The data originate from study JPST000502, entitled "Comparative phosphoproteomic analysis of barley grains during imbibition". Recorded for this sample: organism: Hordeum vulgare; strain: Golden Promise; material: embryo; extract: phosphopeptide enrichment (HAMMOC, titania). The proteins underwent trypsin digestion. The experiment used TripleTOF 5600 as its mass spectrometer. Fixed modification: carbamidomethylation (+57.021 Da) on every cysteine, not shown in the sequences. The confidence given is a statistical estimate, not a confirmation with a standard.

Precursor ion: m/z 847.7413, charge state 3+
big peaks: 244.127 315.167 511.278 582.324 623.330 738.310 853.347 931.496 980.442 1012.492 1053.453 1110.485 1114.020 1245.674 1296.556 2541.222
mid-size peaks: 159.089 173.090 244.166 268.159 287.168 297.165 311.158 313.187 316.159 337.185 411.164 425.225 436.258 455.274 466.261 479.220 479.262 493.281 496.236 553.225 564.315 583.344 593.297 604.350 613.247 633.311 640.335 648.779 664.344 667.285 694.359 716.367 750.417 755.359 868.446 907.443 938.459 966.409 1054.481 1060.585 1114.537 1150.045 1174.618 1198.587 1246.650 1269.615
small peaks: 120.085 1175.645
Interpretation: TAAAPVAPAPAAANAWGSLDANAAS[Phospho]PK (high)
PTMs: phosphorylation on S25
Calculated monoisotopic mass: 2540.2061 Da
Matched intensity: 68%
Backbone bonds with an ion: 16 of 26
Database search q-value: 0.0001
Fragment matches: [(173.090, "b2"), (244.127, "b3"), (244.166, "y2"), (313.187, "y3-H3PO4"), (315.167, "b4"), (337.185, "internal-APAP"), (411.164, "y3"), (479.262, "internal-PAPAAA"), (493.281, "b6-H2O"), (511.278, "b6"), (564.315, "b7-H2O"), (582.324, "b7"), (640.335, "y7-H3PO4"), (648.779, "y12^2+"), (667.285, "y6"), (738.310, "y7"), (750.417, "b9"), (755.359, "y8-H3PO4"), (853.347, "y8"), (868.446, "y9-H3PO4"), (980.442, "y20^2+"), (1012.492, "y11-H3PO4"), (1053.453, "y10"), (1060.585, "b13"), (1110.485, "y11"), (1114.020, "y23^2+"), (1174.618, "b14"), (1198.587, "y12-H3PO4"), (1245.674, "b15"), (1269.615, "y13-H3PO4"), (1296.556, "y12"), (2541.222, "precursor")]